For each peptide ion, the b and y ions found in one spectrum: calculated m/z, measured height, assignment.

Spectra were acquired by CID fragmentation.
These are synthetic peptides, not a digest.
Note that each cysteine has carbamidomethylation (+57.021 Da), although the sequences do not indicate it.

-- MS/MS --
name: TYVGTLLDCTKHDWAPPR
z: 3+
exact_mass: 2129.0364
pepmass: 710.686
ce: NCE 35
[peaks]
265.118		16 (b2)
272.172		1 (y2)
364.187		3 (b3)
369.224		7 (y3)
371.188		1 (y6++)
421.208		1 (b4)
439.717		8 (y7++)
440.262		8 (y4)
503.764		1 (y8++)
522.256		1 (b5)
554.288		3 (y9++)
626.341		15 (y5)
634.304		12 (y10++)
635.340		5 (b6)
691.817		12 (y11++)
695.345		3 (b12++)
741.368		8 (y6)
748.359		32 (y12++)
748.424		32 (b7)
752.859		11 (b13++)
845.898		7 (b14++)
855.425		15 (y14++)
863.451		3 (b8)
878.427		5 (y7)
883.936		100 (y15++)
1006.522		2 (y8)
1015.002		2 (y17++)
1023.482		1 (b9)
1107.569		1 (y9)
1124.529		1 (b10)
1252.624		2 (b11)
1267.600		1 (y10)
1382.627		1 (y11)

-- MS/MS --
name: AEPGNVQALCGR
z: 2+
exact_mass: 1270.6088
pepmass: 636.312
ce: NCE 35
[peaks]
201.087		1 (b2)
232.140		1 (y2)
298.140		1 (b3)
355.161		1 (b4)
392.171		2 (y3)
402.213		1 (y7++)
459.235		1 (y8++)
469.204		1 (b5)
505.255		1 (y4)
536.272		100 (y10++)
568.273		2 (b6)
576.292		2 (y5)
600.793		1 (y11++)
696.331		1 (b7)
704.351		4 (y6)
767.368		1 (b8)
803.419		1 (y7)
880.452		1 (b9)
917.462		1 (y8)
974.484		1 (y9)
1040.483		1 (b10)
1071.536		4 (y10)
1097.504		1 (b11)
1200.579		1 (y11)

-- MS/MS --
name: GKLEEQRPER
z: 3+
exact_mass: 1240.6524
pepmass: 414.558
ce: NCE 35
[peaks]
175.119		7 (y1)
186.124		12 (b2)
201.111		6 (y3++)
214.629		49 (b4++)
279.161		1 (y4++)
299.208		6 (b3)
304.162		1 (y2)
343.179		27 (b6++)
343.191		27 (y5++)
401.214		1 (y3)
421.230		1 (b7++)
428.250		1 (b4)
469.756		2 (b8++)
472.233		10 (y7++)
528.775		100 (y8++)
534.278		2 (b9++)
557.293		5 (b5)
557.315		5 (y4)
685.352		1 (b6)
685.374		1 (y5)
814.417		8 (y6)
841.453		1 (b7)
938.505		1 (b8)

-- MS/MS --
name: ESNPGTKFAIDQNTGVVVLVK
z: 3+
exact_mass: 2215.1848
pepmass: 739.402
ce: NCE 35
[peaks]
217.082		1 (b2)
246.181		4 (y2)
279.205		1 (y5++)
331.125		7 (b3)
357.250		3 (y7++)
359.265		16 (y3)
428.178		2 (b4)
431.209		3 (b8++)
458.334		19 (y4)
464.795		2 (y9++)
485.199		4 (b5)
523.269		12 (b10++)
528.824		9 (y10++)
557.402		30 (y5)
580.783		17 (b11++)
586.247		22 (b6)
586.338		22 (y11++)
642.880		12 (y12++)
644.812		14 (b12++)
656.471		24 (y6)
678.398		9 (y13++)
701.833		28 (b13++)
713.492		87 (y7)
714.342		37 (b7)
751.932		5 (y14++)
752.357		14 (b14++)
780.868		2 (b15++)
814.540		52 (y8)
815.980		22 (y15++)
830.402		23 (b16++)
861.410		5 (b8)
866.504		6 (y16++)
879.936		15 (b17++)
895.015		4 (y17++)
928.583		47 (y9)
929.471		37 (b18++)
932.447		18 (b9)
943.541		100 (y18++)
1000.562		16 (y19++)
1045.531		29 (b10)
1056.641		11 (y10)
1160.558		13 (b11)
1171.668		17 (y11)
1284.752		3 (y12)
1288.617		4 (b12)
1355.789		1 (y13)
1402.660		1 (b13)
1560.729		1 (b15)

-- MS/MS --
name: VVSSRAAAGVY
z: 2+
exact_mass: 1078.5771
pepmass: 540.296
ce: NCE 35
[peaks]
182.081		15 (y1)
199.144		5 (b2)
281.150		4 (y2)
286.176		1 (b3)
338.171		8 (y3)
354.195		1 (y7++)
371.714		1 (b8++)
373.208		1 (b4)
400.225		21 (b9++)
409.208		12 (y4)
441.227		8 (y9++)
449.759		100 (b10++)
480.245		2 (y5)
490.762		1 (y10++)
529.309		2 (b5)
551.282		1 (y6)
600.346		3 (b6)
671.383		22 (b7)
707.383		1 (y7)
742.421		29 (b8)
794.416		2 (y8)
799.442		28 (b9)
881.448		28 (y9)
898.510		47 (b10)
980.516		1 (y10)

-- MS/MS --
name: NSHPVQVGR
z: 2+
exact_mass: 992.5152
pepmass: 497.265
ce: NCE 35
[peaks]
175.119		18 (y1)
202.082		4 (b2)
230.137		4 (y4++)
232.140		2 (y2)
268.135		5 (b5++)
328.198		6 (y6++)
331.209		8 (y3)
332.164		9 (b6++)
339.141		21 (b3)
396.727		99 (y7++)
410.209		7 (b8++)
436.194		13 (b4)
440.243		19 (y8++)
459.267		13 (y4)
535.262		7 (b5)
558.336		12 (y5)
655.389		100 (y6)
663.321		10 (b6)
762.389		2 (b7)
792.448		6 (y7)
819.411		13 (b8)
879.480		1 (y8)

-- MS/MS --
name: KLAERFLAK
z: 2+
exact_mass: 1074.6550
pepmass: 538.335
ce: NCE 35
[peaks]
218.150		7 (y2)
242.186		3 (b2)
313.223		1 (b3)
317.705		1 (y5++)
331.234		2 (y3)
382.227		1 (y6++)
417.745		6 (y7++)
429.763		8 (b7++)
442.266		4 (b4)
465.282		30 (b8++)
474.287		100 (y8++)
478.302		3 (y4)
598.367		4 (b5)
634.404		10 (y5)
745.436		4 (b6)
763.446		6 (y6)
834.483		49 (y7)
858.520		19 (b7)
929.557		30 (b8)
947.567		38 (y8)

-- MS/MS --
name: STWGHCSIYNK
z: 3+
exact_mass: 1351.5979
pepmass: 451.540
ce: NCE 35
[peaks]
131.081		1 (y2++)
147.113		1 (y1)
189.087		12 (b2)
261.156		1 (y2)
269.155		1 (y4++)
285.127		1 (b5++)
365.142		1 (b6++)
375.166		1 (b3)
392.687		2 (y6++)
424.219		4 (y3)
432.188		1 (b4)
461.216		4 (y7++)
465.200		1 (b8++)
489.727		21 (y8++)
537.303		1 (y4)
569.247		1 (b5)
582.766		100 (y9++)
603.753		1 (b10++)
624.335		2 (y5)
633.290		2 (y10++)
729.277		1 (b6)
784.366		1 (y6)
816.309		1 (b7)
921.425		1 (y7)
929.393		1 (b8)
978.446		1 (y8)
1092.457		1 (b9)

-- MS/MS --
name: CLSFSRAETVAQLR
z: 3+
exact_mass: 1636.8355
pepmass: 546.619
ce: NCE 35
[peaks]
175.119		3 (y1)
244.153		1 (y4++)
274.122		7 (b2)
288.203		6 (y2)
293.687		1 (y5++)
344.211		2 (y6++)
361.154		5 (b3)
376.181		3 (b6++)
411.700		2 (b7++)
416.262		5 (y3)
444.251		1 (y8++)
476.221		5 (b8++)
487.299		12 (y4)
522.301		8 (y9++)
565.817		6 (y10++)
576.279		2 (b10++)
586.367		5 (y5)
595.254		1 (b5)
611.798		3 (b11++)
639.352		16 (y11++)
675.827		1 (b12++)
682.868		100 (y12++)
687.415		6 (y6)
732.369		2 (b13++)
739.410		4 (y13++)
751.356		1 (b6)
816.457		1 (y7)
822.393		1 (b7)
887.495		1 (y8)
951.435		1 (b8)
1043.596		1 (y9)
1052.483		1 (b9)
1130.628		1 (y10)
1222.589		1 (b11)
1364.728		1 (y12)

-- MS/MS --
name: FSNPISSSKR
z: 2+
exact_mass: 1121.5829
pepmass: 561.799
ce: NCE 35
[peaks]
175.119		4 (y1)
235.108		5 (b2)
303.214		2 (y2)
339.201		1 (y6++)
349.151		5 (b3)
387.727		20 (y7++)
390.246		4 (y3)
444.749		55 (y8++)
446.203		3 (b4)
477.278		11 (y4)
488.265		18 (y9++)
564.310		2 (y5)
646.320		1 (b6)
677.394		10 (y6)
733.352		1 (b7)
774.447		100 (y7)
820.384		1 (b8)
888.490		9 (y8)
948.479		3 (b9)
975.522		2 (y9)

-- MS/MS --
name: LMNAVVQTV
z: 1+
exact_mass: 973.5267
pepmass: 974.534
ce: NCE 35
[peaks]
347.193		2 (y3)
359.175		3 (b3)
430.212		9 (b4)
446.261		5 (y4)
529.280		51 (b5)
545.329		4 (y5)
616.366		3 (y6)
628.349		75 (b6)
730.409		8 (y7)
756.407		62 (b7)
857.455		100 (b8)
861.450		1 (y8)

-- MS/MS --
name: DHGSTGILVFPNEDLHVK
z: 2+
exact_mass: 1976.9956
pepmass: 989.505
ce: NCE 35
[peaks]
310.115		1 (b3)
383.240		3 (y3)
397.147		1 (b4)
496.324		7 (y4)
498.194		1 (b5)
555.216		4 (b6)
611.351		3 (y5)
655.859		1 (y11++)
668.300		23 (b7)
712.401		1 (y12++)
740.394		2 (y6)
741.847		1 (b14++)
781.384		27 (b8)
791.435		1 (y14++)
798.389		1 (b15++)
834.951		1 (y15++)
854.437		5 (y7)
863.462		13 (y16++)
866.918		9 (b16++)
880.452		69 (b9)
916.452		14 (b17++)
931.992		40 (y17++)
951.489		62 (y8)
1027.521		41 (b10)
1098.558		100 (y9)
1124.573		1 (b11)
1197.626		33 (y10)
1238.616		1 (b12)
1310.710		38 (y11)
1367.659		3 (b13)
1423.794		3 (y12)
1480.816		9 (y13)
1482.686		7 (b14)
1581.864		4 (y14)
1595.770		4 (b15)
1668.896		2 (y15)
1725.917		5 (y16)
1732.829		1 (b16)
1831.897		1 (b17)